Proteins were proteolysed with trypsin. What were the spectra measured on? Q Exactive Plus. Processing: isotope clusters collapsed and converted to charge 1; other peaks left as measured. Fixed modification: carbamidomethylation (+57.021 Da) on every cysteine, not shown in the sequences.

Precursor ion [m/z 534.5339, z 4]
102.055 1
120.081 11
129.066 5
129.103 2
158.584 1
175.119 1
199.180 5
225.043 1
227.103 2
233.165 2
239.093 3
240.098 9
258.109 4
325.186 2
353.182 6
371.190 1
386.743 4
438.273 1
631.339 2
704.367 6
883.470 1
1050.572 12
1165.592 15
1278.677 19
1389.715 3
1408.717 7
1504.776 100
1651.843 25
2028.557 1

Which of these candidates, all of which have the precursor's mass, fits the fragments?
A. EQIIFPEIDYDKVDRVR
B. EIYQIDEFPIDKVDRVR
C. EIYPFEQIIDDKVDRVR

Selected: A, EQIIFPEIDYDKVDRVR. Number of matched b and y ions: 11 for A, 2 for B and 2 for C.

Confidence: secure, 99%
Matched peaks: a1+ 102.055, imm F 120.081, y1+ 175.119, int PE 227.103, b2-H2O+ 240.098, b2+ 258.109, b3-H2O+ 353.182, b3+ 371.190, y6++ 386.743, b5+ 631.339, y11++ 704.367, y8+ 1050.572, y9+ 1165.592, y10+ 1278.677, y11-H2O+ 1389.715, y12+ 1504.776, y13+ 1651.843